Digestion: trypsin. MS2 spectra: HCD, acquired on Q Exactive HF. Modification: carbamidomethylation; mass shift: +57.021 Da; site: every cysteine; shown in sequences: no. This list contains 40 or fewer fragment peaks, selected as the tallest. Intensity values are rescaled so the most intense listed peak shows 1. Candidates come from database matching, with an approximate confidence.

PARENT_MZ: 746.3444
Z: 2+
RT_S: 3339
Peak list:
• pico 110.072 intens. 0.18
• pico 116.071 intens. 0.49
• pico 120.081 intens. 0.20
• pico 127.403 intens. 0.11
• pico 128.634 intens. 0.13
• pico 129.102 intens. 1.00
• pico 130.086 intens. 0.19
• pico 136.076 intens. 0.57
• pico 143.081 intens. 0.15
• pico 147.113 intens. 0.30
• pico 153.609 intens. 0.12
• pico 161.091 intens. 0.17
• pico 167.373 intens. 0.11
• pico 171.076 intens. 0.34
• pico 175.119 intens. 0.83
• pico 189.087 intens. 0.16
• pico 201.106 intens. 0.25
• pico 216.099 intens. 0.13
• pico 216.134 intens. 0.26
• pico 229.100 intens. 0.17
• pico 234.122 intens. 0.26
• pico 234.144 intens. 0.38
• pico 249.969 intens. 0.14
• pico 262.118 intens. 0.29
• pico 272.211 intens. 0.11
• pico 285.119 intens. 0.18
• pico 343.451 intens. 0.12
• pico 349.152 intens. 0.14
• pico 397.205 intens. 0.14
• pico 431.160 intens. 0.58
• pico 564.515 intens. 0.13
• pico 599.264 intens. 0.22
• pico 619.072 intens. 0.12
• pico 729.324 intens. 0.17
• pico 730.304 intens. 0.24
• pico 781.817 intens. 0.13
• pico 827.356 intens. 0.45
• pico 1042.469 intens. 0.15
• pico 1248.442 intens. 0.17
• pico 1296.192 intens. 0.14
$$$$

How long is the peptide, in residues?
13 residues long.

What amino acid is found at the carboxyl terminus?
Lysine, written K.

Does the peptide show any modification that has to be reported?
No modifications to list.

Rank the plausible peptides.
STNFSKPMSDYSK (confident, 99%)

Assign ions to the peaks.
- 147.113: y1
- 234.144: y2
- 397.205: y3
- 599.264: y5
- 730.304: y6
- 827.356: y7
- 189.087: b2
- 129.102: y1-H2O
- 130.086: y1-NH3
- 216.134: y2-H2O
- 171.076: b2-H2O
- 285.119: b3-H2O
- 161.091: a2
- 431.160: internal PMSD
- 120.081: immonium F
- 136.076: immonium Y

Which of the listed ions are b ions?
b2.

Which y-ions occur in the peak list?
y1, y2, y3, y5, y6 and y7.

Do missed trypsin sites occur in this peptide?
No missed sites.

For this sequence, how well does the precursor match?
Since the calculated m/z is 746.3428, the error works out to +2.1 ppm.